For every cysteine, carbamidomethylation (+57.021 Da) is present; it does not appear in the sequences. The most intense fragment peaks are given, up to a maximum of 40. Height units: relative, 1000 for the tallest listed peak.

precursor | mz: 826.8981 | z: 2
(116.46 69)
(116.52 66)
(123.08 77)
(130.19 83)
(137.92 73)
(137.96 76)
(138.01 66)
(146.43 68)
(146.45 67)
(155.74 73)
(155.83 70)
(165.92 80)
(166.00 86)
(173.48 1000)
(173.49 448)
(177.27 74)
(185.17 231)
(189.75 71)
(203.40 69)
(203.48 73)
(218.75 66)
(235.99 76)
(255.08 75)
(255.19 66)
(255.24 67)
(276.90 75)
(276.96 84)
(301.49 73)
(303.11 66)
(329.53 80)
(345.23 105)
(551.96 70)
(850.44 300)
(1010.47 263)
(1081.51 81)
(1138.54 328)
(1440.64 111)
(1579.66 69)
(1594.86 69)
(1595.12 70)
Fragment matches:
345.23  y3 +AVR
850.44  y8
1010.47  y9 +C
1081.51  y10 +A
1138.54  y11 +G
1440.64  y15
185.17  a2
303.11  int. GGGM
Suggested sequence: IVGGGMGACGTAFEAVR
P(correct): 90%
Chemical formula: C69H113N21O22S2; Share of listed intensity explained: 29%; Cleavages seen: 6 of 16; Source protein: Adenylyl-sulphate reductase, alpha subunit (aprA, Q72DT2); Location: 29-45; Specificity: one end was not made by the enzyme; Order not shown by the fragments: I1-V2, G3-M6, G10-E14, A15-R17

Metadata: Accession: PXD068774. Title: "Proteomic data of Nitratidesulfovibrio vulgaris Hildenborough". This one is from Nitratidesulfovibrio vulgaris str. Hildenborough. Sample conditions: strain: Hildenborough DSM 644; material: whole cell pellet; treatment: no sulfamethoxazole; dose: 0 µM; medium: hydrogen, acetate, sulfate; time: day 31, late stationary phase; extract: tryptic digest of crude extract. Digestion: trypsin. MS instrument: Orbitrap Fusion | fragmentation: HCD.